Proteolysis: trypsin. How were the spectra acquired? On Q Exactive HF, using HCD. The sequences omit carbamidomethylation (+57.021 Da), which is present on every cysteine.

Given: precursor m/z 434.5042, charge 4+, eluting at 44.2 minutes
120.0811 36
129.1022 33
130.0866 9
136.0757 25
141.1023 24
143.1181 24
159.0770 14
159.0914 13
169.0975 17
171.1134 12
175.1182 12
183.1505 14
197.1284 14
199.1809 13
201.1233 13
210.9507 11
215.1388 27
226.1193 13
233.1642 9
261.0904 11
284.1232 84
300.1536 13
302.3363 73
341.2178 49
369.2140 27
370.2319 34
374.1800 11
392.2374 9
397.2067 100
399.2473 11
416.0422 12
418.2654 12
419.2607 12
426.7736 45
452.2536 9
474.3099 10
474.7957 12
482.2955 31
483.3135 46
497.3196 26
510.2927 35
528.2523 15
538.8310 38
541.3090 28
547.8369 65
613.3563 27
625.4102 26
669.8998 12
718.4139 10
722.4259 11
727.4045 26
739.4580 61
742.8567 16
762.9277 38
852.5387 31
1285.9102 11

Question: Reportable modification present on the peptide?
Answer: No, none.

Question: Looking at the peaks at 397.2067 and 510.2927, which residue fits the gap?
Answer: The spacing comes out at 113.0860. That corresponds to leucine or isoleucine (L/I), residue mass 113.0841.

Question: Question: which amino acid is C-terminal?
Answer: K, lysine.

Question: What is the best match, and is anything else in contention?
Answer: LPADLMELLNKRPPK - 99%

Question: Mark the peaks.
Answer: 341.2178 y3; 171.1134 y3(2+); 497.3196 y4; 625.4102 y5; 739.4580 y6; 370.2319 y6(2+); 852.5387 y7; 426.7736 y7(2+); 483.3135 y8(2+); 547.8369 y9(2+); 613.3563 y10(2+); 669.8998 y11(2+); 727.4045 y12(2+); 762.9277 y13(2+); 541.3090 y14(3+); 397.2067 b4; 510.2927 b5; 129.1022 y1-H2O; 130.0866 y1-NH3; 722.4259 y6-NH3; 418.2654 y7-NH3(2+); 474.7957 y8-NH3(2+); 538.8310 y9-H2O(2+); 718.4139 y12-H2O(2+); 183.1505 a2; 369.2140 a4; 482.2955 a5; 141.1023 internal-PA-CO; 169.0975 internal-PA; 261.0904 internal-ME; 284.1232 internal-PAD; 300.1536 internal-ADL; 399.2473 internal-NKR